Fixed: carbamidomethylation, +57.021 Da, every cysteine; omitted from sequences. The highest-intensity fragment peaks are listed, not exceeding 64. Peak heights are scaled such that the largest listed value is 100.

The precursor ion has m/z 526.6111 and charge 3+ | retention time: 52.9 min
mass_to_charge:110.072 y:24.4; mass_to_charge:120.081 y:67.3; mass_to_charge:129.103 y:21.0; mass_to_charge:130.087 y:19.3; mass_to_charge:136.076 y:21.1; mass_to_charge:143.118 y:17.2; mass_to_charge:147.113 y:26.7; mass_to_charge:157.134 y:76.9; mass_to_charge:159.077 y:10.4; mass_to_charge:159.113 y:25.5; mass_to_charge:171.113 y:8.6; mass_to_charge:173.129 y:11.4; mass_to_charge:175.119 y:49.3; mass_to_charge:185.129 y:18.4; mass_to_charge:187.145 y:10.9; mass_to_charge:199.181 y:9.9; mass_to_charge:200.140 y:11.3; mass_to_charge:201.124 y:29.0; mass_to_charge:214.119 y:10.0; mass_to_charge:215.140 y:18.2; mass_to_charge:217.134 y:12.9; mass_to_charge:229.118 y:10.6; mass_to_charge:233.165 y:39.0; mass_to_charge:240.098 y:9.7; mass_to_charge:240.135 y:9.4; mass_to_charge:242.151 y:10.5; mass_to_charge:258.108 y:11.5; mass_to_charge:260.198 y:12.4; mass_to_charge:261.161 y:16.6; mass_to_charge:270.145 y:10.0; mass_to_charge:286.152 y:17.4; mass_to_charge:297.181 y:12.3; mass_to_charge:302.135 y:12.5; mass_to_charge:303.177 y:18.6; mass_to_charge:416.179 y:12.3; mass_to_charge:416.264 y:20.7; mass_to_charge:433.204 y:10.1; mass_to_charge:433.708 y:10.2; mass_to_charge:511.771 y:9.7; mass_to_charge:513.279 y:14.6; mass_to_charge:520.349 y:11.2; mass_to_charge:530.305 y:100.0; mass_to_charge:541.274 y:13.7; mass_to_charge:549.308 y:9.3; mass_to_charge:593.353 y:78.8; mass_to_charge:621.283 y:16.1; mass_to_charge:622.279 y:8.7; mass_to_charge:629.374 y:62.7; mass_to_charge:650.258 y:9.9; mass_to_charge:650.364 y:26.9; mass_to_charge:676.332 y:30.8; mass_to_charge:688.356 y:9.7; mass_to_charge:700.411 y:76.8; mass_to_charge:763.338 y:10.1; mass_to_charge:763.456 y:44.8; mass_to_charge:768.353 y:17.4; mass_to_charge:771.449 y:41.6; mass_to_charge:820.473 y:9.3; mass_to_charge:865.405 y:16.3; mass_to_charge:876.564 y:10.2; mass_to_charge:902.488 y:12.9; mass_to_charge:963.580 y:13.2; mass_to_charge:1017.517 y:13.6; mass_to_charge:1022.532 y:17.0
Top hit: LFGGSVDMAAVNIQR (confidence 0.99)
Monoisotopic mass: 1576.8032 Da
Precursor error: +5.3 ppm
Share of listed intensity explained: 45%
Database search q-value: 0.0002
Precursor neutral mass: 1576.811 Da
Order taken from the database: L1-F2, G3-V6
Peak annotations:
175.12: y1
303.18: y2
416.26: y3
530.31: y4
629.37: y5
700.41: y6
771.45: y7
902.49: y8
1017.52: y9
261.16: b2
676.33: b7
286.15: y2-17
513.28: y4-17
233.17: a2
143.12: internal AV-28
171.11: internal AV
214.12: internal VN
242.15: internal IQ
302.14: internal SVD
120.08: immonium F

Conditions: The protease here was trypsin. Ion dissociation was performed by HCD.